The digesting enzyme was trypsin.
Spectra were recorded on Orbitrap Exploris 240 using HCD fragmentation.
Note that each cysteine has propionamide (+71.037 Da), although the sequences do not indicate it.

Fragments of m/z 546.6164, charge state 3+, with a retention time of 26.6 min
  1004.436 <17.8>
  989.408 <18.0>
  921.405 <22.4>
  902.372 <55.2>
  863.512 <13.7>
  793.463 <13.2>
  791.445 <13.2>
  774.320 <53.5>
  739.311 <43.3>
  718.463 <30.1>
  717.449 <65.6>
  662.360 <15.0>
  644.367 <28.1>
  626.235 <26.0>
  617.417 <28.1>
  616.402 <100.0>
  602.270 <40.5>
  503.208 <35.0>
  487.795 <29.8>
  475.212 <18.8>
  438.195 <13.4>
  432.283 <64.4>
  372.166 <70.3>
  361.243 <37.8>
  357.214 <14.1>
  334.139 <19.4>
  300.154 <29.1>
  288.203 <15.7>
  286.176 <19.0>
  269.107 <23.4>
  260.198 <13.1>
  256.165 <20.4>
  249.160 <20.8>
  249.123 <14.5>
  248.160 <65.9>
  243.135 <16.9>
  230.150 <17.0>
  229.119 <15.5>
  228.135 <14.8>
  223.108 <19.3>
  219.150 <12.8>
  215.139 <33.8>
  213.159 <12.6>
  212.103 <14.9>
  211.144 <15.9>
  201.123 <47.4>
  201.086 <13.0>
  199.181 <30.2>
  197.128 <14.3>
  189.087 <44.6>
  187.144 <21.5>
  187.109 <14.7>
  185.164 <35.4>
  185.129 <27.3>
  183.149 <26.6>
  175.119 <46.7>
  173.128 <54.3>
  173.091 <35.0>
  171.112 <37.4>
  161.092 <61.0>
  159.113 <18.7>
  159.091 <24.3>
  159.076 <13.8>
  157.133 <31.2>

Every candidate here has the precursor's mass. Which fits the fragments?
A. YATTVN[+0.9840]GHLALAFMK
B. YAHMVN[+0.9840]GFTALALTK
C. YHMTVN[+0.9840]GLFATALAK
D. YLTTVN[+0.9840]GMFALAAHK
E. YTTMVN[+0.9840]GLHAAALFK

The answer is B, YAHMVN[+0.9840]GFTALALTK. b and y ions matched in the spectrum: 1 for A, 10 for B, 0 for C, 0 for D and 0 for E.

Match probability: 0.95
Ion assignments:
m/z 248.160: y(2) +TK
m/z 361.243: y(3) +L
m/z 432.283: y(4) +A
m/z 616.402: y(6) +AL
m/z 717.449: y(7) +T
m/z 372.166: b(3) +YAH
m/z 503.208: b(4) +M
m/z 602.270: b(5) +V
m/z 774.320: b(7) +N[+0.9840]G
m/z 921.405: b(8) +F
m/z 230.150: y(2)-H2O
m/z 1004.436: b(9)-H2O
m/z 475.212: a(4)
m/z 256.165: internal-ALA
m/z 286.176: internal-TAL
m/z 357.214: internal-TALA